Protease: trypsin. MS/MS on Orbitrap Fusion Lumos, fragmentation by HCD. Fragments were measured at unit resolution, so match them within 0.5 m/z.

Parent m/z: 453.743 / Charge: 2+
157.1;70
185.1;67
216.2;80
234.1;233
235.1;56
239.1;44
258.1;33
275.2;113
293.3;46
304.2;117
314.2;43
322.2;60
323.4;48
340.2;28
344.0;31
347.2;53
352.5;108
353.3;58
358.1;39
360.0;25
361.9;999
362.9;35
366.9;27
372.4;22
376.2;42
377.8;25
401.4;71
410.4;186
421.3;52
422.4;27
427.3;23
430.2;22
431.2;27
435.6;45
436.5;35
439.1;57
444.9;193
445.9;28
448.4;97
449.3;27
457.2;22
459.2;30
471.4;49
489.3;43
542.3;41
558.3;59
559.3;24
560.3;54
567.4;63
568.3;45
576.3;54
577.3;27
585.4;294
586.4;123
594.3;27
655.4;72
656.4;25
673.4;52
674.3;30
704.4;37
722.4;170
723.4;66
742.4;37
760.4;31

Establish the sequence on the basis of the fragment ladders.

The precursor appears at m/z 453.743 with charge 2+; its neutral mass is 905.471 Da.

y ladder, read from the C-terminal end, beginning with water plus a proton (19.018):
y2 234.1: +215.1 = a gap, perhaps K/Q + S, or N + T
y3 347.2: +113.1 = L/I
y4 448.4: +101.2 = T
y5 585.4: +137.0 = H
y6 722.4: +137.0 = H
How far from the last y ion to MH+? 184.1 = a gap, perhaps A + L/I, or P + S

The b ions, taken from the N-terminus, build up from a proton (1.007):
b2 185.1: +184.1 = a gap, perhaps A + L/I, or P + S
b3 322.2: +137.1 = H
b4 459.2: +137.0 = H
b5 560.3: +101.1 = T
b6 673.4: +113.1 = L/I
b7 760.4: +87.0 = S
From the last b ion up to MH+ less water: 128.1 = K/Q

From these steps alone: [gap 184.1]HHTLS(K/Q). I and L are not distinguished.

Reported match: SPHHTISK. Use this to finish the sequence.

Gap 184.1 -> SP (184.085)
Calculated mass 905.472 Da; observed 905.471 Da.

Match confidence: firm
Peak assignments: y2 234.1 | y3 347.2 | y4 448.4 | y5 585.4 | y6 722.4 | y6^2 361.9 | y7^2 410.4 | b2 185.1 | b3 322.2 | b4 459.2 | b5 560.3 | b6 673.4 | b7 760.4 | y5-H2O 567.4 | y6-H2O 704.4 | b3-H2O 304.2 | b5-H2O 542.3 | b6-H2O 655.4 | b7-H2O 742.4 | a2 157.1 | p-H2O^2 444.9 | y4 M+1 449.3 | y5 M+1 586.4 | b6-H2O M+1 656.4 | b6 M+1 674.3 | y6 M+1 723.4